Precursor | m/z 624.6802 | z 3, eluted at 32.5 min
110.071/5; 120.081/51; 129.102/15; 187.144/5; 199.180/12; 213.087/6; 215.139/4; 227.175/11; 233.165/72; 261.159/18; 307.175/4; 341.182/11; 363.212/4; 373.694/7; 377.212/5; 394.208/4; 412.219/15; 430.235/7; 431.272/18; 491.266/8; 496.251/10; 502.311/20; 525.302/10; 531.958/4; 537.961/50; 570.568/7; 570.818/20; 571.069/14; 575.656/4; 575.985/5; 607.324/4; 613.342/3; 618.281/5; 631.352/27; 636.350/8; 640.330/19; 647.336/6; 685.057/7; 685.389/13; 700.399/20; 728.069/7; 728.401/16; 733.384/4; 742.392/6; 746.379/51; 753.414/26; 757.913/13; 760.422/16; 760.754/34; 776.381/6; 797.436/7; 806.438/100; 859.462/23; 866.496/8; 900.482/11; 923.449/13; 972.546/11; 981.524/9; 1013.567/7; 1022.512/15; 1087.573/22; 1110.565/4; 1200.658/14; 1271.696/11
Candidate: FLPDKAIDILDEAGARK (very strong, 99%)
Theoretical neutral mass: 1871.0153 Da; Precursor mass error: +1.9 ppm; Share of listed intensity explained: 67%; Backbone bonds with an ion: 13 of 16; From protein: ATPase AAA-2 domain protein (Amuc_0059, B2ULB6); Position in protein: 415-431; Protein's organism: Akkermansia muciniphila
Peak identities: y4 (431.272) | y5 (502.311) | y6 (631.352) | y7 (746.379) | y7++ (373.694) | y8 (859.462) | y8++ (430.235) | y9 (972.546) | y10 (1087.573) | y11 (1200.658) | y12 (1271.696) | y12++ (636.350) | y13++ (700.399) | y14++ (757.913) | y15++ (806.438) | y15+++ (537.961) | y16+++ (575.656) | b2 (261.159) | b8 (900.482) | b9 (1013.567) | y1-H2O (129.102) | y6-H2O (613.342) | y6-H2O++ (307.175) | y15-H2O++ (797.436) | a2 (233.165) | int PD (213.087) | int PDK (341.182) | int PDKA (412.219) | int PDKAI (525.302) | int PDKAID (640.330) | F immonium (120.081)
Likely co-fragmented peptide: LIVFEGIDGTGK, charge 2, m/z 624.85; its peaks: b2 (227.175) | y7 (647.336) | y8 (776.381) | y9 (923.449) | y10 (1022.512)

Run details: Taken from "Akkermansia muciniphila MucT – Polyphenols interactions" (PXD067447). Organism(s): Akkermansia muciniphila ATCC BAA-835. Recorded for this sample: strain: MucT (ATCC BAA-835); material: cells; medium: basal medium; treatment: vehicle control; time: 12 h. Proteins were cut into peptides with trypsin. Fragmentation: HCD; instrument: Orbitrap Exploris 480.